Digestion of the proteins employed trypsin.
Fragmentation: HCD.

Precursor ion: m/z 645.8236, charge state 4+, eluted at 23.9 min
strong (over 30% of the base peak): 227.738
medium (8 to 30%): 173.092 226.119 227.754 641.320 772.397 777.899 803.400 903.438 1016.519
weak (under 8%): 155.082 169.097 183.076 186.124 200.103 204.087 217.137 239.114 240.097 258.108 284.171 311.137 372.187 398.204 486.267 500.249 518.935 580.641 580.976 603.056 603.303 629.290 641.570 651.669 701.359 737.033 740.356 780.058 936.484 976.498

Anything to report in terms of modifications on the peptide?
None to report.

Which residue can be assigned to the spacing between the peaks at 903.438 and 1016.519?
The gap amounts to 113.081; the matching residue is leucine or isoleucine (L/I) at residue mass 113.084.

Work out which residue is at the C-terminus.
That is lysine (K).

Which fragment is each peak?
155.08 is b2-H2O, 169.10 is internal-PA, 173.09 is b2, 186.12 is internal-GK, 200.10 is internal-AQ, 226.12 is b3-H2O, 239.11 is internal-TH, 240.10 is internal-QE-H2O, 258.11 is internal-QE, 284.17 is y2, 372.19 is b4, 398.20 is internal-PDGK, 486.27 is y4, 500.25 is b5, 518.94 is y15^3+, 580.64 is y17^3+, 580.98 is y17^3+ 13C, 629.29 is b6, 641.57 is precursor-NH3^4+, 701.36 is y6, 737.03 is y21^3+, 772.40 is y7, 777.90 is y15^2+, 803.40 is y23^3+, 903.44 is y8, 976.50 is y19^2+, 1016.52 is y9

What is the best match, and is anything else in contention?
- ATAQQEPDGKPASSPVIMASQTTHK (confidence 99%)